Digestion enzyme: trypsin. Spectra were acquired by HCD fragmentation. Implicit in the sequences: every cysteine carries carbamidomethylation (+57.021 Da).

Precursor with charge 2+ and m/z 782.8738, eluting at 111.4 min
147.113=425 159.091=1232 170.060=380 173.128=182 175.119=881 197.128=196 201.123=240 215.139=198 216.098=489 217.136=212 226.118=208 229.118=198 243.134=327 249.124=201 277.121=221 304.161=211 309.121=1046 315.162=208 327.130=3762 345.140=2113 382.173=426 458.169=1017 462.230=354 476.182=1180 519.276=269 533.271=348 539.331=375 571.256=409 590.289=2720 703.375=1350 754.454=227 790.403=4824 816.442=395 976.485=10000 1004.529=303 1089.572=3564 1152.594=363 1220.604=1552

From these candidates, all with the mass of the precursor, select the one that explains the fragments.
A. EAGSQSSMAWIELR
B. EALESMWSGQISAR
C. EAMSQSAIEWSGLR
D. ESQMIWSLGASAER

Choose D, ESQMIWSLGASAER.

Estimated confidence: high, 99%
Peak labels: 976.485 [y9]; 790.403 [y8]; 327.130 [b3-H2O]; 1089.572 [y10]; 590.289 [y6]; 345.140 [b3]; 1220.604 [y11]; 703.375 [y7]; 159.091 [W immonium]; 476.182 [b4]; 458.169 [b4-H2O]; 175.119 [y1]; 216.098 [internal-SQ]; 571.256 [b5-H2O]; 462.230 [y4]; 533.271 [y5]; 201.123 [internal-SL]; 304.161 [y2]; 173.128 [internal-SL-CO]